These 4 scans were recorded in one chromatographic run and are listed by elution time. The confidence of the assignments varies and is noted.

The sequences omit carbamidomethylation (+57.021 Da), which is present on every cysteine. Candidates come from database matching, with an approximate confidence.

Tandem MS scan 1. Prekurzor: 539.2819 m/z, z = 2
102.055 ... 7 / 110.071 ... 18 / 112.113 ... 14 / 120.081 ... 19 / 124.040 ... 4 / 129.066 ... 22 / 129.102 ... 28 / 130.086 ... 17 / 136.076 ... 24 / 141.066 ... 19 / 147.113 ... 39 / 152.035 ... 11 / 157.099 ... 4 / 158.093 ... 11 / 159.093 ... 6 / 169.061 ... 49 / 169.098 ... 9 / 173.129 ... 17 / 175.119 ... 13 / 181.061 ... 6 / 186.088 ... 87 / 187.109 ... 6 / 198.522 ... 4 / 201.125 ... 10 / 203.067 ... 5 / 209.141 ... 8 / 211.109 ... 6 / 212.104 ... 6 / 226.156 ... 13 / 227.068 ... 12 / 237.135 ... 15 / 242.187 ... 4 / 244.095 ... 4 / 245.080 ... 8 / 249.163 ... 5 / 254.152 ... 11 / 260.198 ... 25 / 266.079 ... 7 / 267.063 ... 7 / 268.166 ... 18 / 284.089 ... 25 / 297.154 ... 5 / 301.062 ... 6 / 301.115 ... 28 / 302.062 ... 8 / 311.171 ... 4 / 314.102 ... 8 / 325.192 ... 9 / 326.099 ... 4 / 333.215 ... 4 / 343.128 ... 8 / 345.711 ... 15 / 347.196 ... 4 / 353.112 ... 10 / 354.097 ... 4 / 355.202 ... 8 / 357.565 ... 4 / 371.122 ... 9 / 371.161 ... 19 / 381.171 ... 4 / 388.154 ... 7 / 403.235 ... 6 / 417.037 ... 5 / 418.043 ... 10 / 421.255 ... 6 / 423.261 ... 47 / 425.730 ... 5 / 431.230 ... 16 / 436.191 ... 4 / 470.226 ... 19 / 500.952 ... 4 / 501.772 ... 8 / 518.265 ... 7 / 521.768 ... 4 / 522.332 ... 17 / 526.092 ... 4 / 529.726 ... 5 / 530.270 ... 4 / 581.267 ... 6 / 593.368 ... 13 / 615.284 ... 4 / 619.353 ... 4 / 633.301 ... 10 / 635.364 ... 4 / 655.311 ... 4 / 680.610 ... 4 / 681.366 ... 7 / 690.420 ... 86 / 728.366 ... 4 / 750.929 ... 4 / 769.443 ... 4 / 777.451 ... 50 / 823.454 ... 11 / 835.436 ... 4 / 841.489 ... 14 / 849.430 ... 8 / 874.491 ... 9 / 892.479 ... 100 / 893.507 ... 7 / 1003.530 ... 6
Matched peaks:
m/z 147.113: y1
m/z 260.198: y2
m/z 423.261: y3
m/z 522.332: y4
m/z 593.368: y5
m/z 690.420: y6
m/z 345.711: y6++
m/z 777.451: y7
m/z 892.479: y8
m/z 186.088: b2
m/z 301.115: b3
m/z 655.311: b7
m/z 129.102: y1-H2O
m/z 130.086: y1-NH3
m/z 242.187: y2-H2O
m/z 501.772: y9-H2O++
m/z 169.061: b2-NH3
m/z 284.089: b3-NH3
m/z 371.122: b4-NH3
m/z 158.093: a2
m/z 169.098: int. PA
m/z 203.067: int. DS
m/z 244.095: int. QD
m/z 268.166: int. PAV
m/z 431.230: int. PAVY
m/z 136.076: imm(Y)
Match: GQDSPAVYLK
Confidence: 0.99
Elemental formula: C48H76N12O16

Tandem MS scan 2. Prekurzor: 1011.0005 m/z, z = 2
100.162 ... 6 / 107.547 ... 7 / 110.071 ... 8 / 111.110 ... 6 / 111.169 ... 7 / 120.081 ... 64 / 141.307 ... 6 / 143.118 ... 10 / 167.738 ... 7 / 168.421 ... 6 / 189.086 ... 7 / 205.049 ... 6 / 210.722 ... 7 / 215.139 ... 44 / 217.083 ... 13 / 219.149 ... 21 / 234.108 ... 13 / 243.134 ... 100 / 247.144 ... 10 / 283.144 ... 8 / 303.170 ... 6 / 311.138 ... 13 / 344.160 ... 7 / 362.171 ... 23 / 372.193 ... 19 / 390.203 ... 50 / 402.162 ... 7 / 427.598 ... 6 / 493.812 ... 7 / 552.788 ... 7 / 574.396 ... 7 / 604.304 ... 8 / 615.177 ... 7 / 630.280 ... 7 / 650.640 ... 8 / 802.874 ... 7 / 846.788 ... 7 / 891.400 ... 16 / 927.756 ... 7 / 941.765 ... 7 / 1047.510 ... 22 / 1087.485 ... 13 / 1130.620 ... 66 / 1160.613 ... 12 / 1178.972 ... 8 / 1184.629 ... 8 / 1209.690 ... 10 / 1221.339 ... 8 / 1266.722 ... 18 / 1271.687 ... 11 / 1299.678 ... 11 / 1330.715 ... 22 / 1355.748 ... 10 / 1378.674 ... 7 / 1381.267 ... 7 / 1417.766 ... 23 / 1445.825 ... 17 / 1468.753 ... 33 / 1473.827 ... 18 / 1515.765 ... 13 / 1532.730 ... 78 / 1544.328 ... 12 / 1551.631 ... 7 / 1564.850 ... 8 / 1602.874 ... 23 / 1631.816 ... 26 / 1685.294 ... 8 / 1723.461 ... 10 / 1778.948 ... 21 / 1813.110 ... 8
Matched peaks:
m/z 234.108: y2
m/z 362.171: y3
m/z 891.400: y8
m/z 1532.730: y14
m/z 1631.816: y15
m/z 243.134: b2
m/z 390.203: b3
m/z 604.304: b5
m/z 1130.620: b10
m/z 217.083: y2-NH3
m/z 344.160: y3-H2O
m/z 402.162: y4-NH3
m/z 630.280: y6-NH3
m/z 372.193: b3-H2O
m/z 215.139: a2
m/z 219.149: int. FV-CO
m/z 247.144: int. FV
m/z 120.081: imm(F)
Match: ELFVDSGLLRPM[Oxidation]VEGQSQ
Confidence: 0.90
Elemental formula: C87H141N23O30S

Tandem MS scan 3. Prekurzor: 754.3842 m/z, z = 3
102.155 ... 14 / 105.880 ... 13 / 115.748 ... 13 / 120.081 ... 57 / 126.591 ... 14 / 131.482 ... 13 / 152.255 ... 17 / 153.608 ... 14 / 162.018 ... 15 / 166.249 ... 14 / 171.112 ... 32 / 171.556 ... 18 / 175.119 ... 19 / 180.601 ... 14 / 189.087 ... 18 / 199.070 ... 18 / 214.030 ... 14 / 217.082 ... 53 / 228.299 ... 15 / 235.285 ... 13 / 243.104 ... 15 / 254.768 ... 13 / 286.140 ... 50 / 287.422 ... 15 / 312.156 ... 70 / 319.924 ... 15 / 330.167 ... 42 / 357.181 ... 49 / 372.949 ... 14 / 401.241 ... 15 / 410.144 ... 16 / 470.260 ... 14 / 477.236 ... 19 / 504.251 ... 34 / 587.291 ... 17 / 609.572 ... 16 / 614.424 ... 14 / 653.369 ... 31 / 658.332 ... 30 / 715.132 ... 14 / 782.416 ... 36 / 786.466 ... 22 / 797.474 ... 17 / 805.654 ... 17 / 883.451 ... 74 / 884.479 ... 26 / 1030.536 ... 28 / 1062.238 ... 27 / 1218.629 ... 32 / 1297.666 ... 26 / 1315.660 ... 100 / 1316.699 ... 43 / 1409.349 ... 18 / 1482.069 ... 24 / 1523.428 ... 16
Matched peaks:
m/z 175.119: y1
m/z 653.369: y5
m/z 782.416: y6
m/z 883.451: y7
m/z 1030.536: y8
m/z 1315.660: y11
m/z 658.332: y11++
m/z 217.082: b2
m/z 330.167: b3
m/z 477.236: b4
m/z 1297.666: y11-H2O
m/z 199.070: b2-H2O
m/z 312.156: b3-H2O
m/z 587.291: b6-H2O
m/z 189.087: a2
m/z 171.112: int. GL
m/z 286.140: int. GLD
m/z 357.181: int. AGLD
m/z 120.081: imm(F)
Match: DTIFAGLDLPSTFTETTLYR
Confidence: 0.90
Elemental formula: C103H157N23O34

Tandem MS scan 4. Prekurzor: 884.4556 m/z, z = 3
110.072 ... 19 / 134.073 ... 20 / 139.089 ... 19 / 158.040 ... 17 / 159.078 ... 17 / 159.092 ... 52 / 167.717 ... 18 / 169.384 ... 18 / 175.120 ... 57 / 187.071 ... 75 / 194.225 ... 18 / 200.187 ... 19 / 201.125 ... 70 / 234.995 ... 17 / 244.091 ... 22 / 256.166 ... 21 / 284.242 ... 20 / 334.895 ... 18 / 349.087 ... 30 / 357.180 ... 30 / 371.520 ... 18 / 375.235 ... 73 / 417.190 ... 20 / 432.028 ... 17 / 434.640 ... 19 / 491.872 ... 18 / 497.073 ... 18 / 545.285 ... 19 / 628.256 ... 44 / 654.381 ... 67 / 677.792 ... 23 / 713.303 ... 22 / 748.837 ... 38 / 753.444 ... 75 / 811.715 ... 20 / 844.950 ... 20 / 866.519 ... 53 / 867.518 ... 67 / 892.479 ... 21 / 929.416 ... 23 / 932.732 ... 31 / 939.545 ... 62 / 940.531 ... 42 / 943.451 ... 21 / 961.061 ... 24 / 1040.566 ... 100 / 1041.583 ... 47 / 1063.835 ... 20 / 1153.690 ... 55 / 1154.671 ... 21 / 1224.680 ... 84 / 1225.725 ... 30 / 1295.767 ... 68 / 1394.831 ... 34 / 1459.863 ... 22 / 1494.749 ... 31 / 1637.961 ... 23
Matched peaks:
m/z 175.120: y1
m/z 654.381: y5
m/z 753.444: y6
m/z 1040.566: y8
m/z 1224.680: y10
m/z 187.071: b2
m/z 713.303: b7-H2O
m/z 159.078: a2
m/z 256.166: int. AAL
m/z 357.180: int. LDQ
m/z 110.072: imm(H)
m/z 159.092: imm(W)
Match: GEVSGN[Deamidated]WGLLDQVAALTWVQTHIR
Confidence: 0.45
Lower-ranked matches: GEVSGNWGLLDQ[Deamidated]VAALTWVQTHIR - 0.40; another sequence or form - 0.15

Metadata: Organism: Homo sapiens. The study builds a mass spectrometry based draft of the human proteome from many human tissues, body fluids and cell lines, with the aim of detecting as many proteins as possible, including 'missing proteins'. These runs appear to be the adopted collection in which each sample was split into about 24 fractions, each measured separately. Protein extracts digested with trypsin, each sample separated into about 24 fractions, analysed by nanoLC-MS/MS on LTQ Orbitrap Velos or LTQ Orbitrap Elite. Precursor fragmentation: HCD.